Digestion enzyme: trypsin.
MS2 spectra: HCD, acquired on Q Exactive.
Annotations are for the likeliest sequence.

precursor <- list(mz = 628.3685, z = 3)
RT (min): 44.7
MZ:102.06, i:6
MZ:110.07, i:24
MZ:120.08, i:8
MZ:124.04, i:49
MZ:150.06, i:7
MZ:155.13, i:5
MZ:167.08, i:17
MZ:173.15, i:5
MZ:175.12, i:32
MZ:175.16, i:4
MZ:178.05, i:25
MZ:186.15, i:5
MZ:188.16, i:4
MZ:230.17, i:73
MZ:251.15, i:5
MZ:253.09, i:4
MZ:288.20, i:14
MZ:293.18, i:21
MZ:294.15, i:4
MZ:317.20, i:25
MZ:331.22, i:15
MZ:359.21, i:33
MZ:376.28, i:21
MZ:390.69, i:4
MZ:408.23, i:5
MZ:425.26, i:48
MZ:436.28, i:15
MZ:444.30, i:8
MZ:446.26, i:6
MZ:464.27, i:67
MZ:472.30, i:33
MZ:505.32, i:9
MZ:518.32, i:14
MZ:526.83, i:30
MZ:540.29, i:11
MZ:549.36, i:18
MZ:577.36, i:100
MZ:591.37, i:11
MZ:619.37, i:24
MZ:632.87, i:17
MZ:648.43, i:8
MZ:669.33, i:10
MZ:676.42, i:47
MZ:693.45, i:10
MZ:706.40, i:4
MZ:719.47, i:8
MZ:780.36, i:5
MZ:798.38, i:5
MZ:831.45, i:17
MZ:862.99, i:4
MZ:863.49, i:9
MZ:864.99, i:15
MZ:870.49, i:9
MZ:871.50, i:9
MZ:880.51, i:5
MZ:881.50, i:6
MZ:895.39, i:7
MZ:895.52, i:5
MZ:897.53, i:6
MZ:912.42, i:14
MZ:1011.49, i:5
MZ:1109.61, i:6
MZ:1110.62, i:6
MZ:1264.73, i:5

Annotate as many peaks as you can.
y1 +K[+229.1629] = 376.28 | y2 +E = 505.32 | y4^2 +W[+3.9949]K[+229.1629] = 526.83 | y6 +PD = 1264.73 | y6^2 = 632.87 | y7^2 +F = 706.40 | b1 +[+229.1629]-E = 359.21 | b2 +L = 472.30 | b3 +F = 619.37 | b5 +PD = 831.45 | y4-NH3^2 = 518.32 | a1 = 331.22 | a2 = 444.30 | a3 = 591.37 | Imm-E = 102.06 | Imm-F = 120.08 | intact tag = 230.17

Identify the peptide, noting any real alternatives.
[+229.1629]-ELFPDW[+3.9949]K[+229.1629]EK[+229.1629] (fairly high)

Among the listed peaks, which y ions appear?
y1, y2, y4, y6 and y7.

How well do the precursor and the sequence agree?
We calculate m/z 628.3676, so the error is +1.5 ppm.

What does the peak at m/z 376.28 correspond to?
At m/z 376.28: y1, corresponding to the last residue (K), charge 1+.

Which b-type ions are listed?
b1, b2, b3 and b5.